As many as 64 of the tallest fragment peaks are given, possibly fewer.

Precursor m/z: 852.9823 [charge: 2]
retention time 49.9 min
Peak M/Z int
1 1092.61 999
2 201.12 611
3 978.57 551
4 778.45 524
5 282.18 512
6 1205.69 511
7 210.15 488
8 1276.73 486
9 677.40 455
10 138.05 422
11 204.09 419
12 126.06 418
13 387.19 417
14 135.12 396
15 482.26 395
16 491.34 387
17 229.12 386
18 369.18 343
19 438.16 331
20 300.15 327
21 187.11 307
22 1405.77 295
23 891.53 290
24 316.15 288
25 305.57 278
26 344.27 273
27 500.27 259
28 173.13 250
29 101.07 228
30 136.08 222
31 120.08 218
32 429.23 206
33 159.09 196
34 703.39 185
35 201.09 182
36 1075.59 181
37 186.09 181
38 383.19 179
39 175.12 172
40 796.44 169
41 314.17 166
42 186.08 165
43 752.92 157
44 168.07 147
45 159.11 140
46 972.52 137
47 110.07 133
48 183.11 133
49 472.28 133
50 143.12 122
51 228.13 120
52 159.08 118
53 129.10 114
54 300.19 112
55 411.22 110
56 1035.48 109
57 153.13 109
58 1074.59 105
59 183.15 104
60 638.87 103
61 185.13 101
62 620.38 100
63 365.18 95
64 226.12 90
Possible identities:
- LSVEALNSLTGEFK(+6)GK(+6) (confidence 99%)
Formula: C63[13C]12H125N19O25 | Calculated monoisotopic mass: 1703.9497 Da | Precursor mass error: +0.2 ppm | Explained intensity: 73% | Backbone bonds with an ion: 15 of 15 | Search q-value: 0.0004 | Observed mass: 1703.950 Da | Order taken from the database: none
Fragment assignments: [(153.13, "y1"), (210.15, "y2"), (344.27, "y3"), (491.34, "y4"), (620.38, "y5"), (677.40, "y6"), (778.45, "y7"), (891.53, "y8"), (978.57, "y9"), (1092.61, "y10"), (1205.69, "y11"), (1276.73, "y12"), (638.87, "y12^2"), (1405.77, "y13"), (703.39, "y13^2"), (752.92, "y14^2"), (796.44, "y15^2"), (201.12, "b2"), (300.19, "b3"), (429.23, "b4"), (500.27, "b5"), (135.12, "y1-H2O"), (1074.59, "y10-H2O"), (1075.59, "y10-NH3"), (183.11, "b2-H2O"), (282.18, "b3-H2O"), (411.22, "b4-H2O"), (482.26, "b5-H2O"), (173.13, "a2"), (472.28, "a5"), (159.08, "TG internal"), (159.11, "SV-CO internal"), (185.13, "AL internal"), (187.11, "SV internal"), (201.09, "EA internal"), (228.13, "LN internal"), (229.12, "VE internal"), (300.15, "VEA internal"), (314.17, "EAL internal"), (316.15, "SVE internal"), (387.19, "SVEA internal"), (120.08, "immonium F")]

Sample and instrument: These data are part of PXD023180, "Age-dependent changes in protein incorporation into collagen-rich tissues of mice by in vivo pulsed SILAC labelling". The sample was prepared from Mus musculus. Male mice were fed a heavy-lysine SILAC diet for 3-week pulses at different ages (weaning to 7 weeks, with or without a 3-week light chase; 12–15 weeks; 42–45 weeks). The study measured new protein incorporation into cartilage, bone, skin and plasma to follow proteome turnover during skeletal growth and ageing. Recorded for this sample: treatment: pulsed SILAC heavy lysine diet. Digestion was done with trypsin. Ion dissociation was performed by HCD.